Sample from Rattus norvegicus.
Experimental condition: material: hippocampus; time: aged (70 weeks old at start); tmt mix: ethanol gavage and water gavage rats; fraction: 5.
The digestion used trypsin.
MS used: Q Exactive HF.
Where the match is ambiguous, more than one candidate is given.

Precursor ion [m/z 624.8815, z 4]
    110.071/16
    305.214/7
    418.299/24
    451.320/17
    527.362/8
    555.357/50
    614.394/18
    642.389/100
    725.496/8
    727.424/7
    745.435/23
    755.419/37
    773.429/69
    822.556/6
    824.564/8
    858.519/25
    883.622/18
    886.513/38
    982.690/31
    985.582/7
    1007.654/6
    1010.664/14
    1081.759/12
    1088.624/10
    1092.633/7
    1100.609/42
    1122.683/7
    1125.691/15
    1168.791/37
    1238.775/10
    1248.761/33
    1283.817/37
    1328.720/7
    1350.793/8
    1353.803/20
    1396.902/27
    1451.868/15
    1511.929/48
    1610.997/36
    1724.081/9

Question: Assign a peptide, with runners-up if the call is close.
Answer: [TMTpro]-LHSMIVDLDSVVK[TMTpro]K[TMTpro]
Certainty: 99%

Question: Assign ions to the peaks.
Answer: 110.071 -> H immonium; 305.214 -> whole tag; 418.299 -> b1; 451.320 -> y1; 527.362 -> a2; 555.357 -> b2; 614.394 -> a3; 642.389 -> b3; 745.435 -> a4; 755.419 -> b4-H2O; 773.429 -> b4; 858.519 -> a5; 883.622 -> y2; 886.513 -> b5; 982.690 -> y3; 985.582 -> b6; 1081.759 -> y4; 1100.609 -> b7; 1168.791 -> y5; 1248.761 -> p++; 1283.817 -> y6; 1328.720 -> b9; 1396.902 -> y7; 1511.929 -> y8; 1610.997 -> y9; 1724.081 -> y10

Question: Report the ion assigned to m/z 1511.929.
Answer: m/z 1511.929 is identified as y8, representing the last 8 residues (DLDSVVKK), charge 1+.

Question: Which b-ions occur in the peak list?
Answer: b1, b2, b3, b4, b5, b6, b7 and b9.

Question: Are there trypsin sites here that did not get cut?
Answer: The sequence shows 1: after K13.